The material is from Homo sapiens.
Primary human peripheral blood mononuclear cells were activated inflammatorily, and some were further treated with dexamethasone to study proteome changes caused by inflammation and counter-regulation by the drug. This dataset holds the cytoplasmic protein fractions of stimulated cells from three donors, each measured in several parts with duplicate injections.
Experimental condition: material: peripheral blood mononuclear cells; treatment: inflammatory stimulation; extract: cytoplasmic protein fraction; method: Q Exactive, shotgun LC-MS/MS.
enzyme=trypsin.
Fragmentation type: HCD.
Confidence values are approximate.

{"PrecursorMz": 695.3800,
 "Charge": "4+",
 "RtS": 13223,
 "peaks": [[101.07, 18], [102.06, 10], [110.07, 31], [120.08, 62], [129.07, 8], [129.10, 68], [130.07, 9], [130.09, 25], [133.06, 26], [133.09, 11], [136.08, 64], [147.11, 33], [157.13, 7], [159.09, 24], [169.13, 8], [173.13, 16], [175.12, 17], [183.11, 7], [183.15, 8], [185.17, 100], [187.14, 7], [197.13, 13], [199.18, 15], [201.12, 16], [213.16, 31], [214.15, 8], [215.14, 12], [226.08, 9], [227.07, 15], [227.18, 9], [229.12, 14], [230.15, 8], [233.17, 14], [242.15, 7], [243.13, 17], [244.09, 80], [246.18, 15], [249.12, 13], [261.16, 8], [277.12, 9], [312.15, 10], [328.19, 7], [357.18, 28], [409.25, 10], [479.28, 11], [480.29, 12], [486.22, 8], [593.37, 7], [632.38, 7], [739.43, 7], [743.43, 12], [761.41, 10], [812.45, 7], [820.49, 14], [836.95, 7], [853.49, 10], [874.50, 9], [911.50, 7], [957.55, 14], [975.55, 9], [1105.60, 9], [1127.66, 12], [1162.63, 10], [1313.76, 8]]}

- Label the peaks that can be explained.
  147.11 -> y1 | 246.18 -> y2 | 409.25 -> y3 | 480.29 -> y4 | 593.37 -> y5 | 820.49 -> y7 | 957.55 -> y8 | 479.28 -> y8++ | 1127.66 -> y10 | 1313.76 -> y12 | 853.49 -> y15++ | 1105.60 -> y19++ | 213.16 -> b2 | 328.19 -> b3 | 911.50 -> b16++ | 129.10 -> y1-H2O | 130.09 -> y1-NH3 | 185.17 -> a2 | 199.18 -> int(LL-CO) | 201.12 -> int(LD-CO) | 214.15 -> int(QI-CO) | 215.14 -> int(IE-CO) | 227.18 -> int(LL) | 229.12 -> int(LD) | 230.15 -> int(TK) | 233.17 -> int(FL-CO) | 242.15 -> int(QI) | 243.13 -> int(IE) | 244.09 -> int(DQ) | 249.12 -> int(EF-CO) | 261.16 -> int(FL) | 277.12 -> int(EF) | 357.18 -> int(LDQ) | 486.22 -> int(DQIE) | 101.07 -> immonium Q | 102.06 -> immonium E | 110.07 -> immonium H | 120.08 -> immonium F | 136.08 -> immonium Y

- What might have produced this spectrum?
  VLDQIEFLDTKYSVGIHNLLAYVK, probability 99%

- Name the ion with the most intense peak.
  The ion observed at m/z 185.17 is a2. It represents the first 2 residues (VL), charge 1+, minus CO.

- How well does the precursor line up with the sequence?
  The m/z should be 695.3824 in theory, so the error is -3.4 ppm.